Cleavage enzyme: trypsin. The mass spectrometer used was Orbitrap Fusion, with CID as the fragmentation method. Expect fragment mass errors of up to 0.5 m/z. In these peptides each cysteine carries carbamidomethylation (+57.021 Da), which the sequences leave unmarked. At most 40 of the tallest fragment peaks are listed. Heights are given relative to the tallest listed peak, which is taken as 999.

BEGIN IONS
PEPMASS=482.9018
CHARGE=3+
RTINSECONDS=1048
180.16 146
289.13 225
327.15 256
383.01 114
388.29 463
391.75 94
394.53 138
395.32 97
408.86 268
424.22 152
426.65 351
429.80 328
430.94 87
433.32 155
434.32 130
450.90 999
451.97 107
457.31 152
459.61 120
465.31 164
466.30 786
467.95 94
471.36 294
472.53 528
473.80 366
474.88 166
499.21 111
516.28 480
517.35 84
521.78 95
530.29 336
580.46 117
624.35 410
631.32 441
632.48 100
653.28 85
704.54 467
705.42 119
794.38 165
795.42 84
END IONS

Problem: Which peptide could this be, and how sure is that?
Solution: AKSHNDYDQVNR [0.99]

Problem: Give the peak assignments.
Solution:
289.13,y2
388.29,y3
516.28,y4
631.32,y5
794.38,y6
624.35,y10++
424.22,b4
653.28,b6
327.15,b6++
408.86,b7++
466.30,b8++
530.29,b9++
499.21,y4-NH3
457.31,b8-H2O++
517.35,y4 isotope
632.48,y5 isotope
795.42,y6 isotope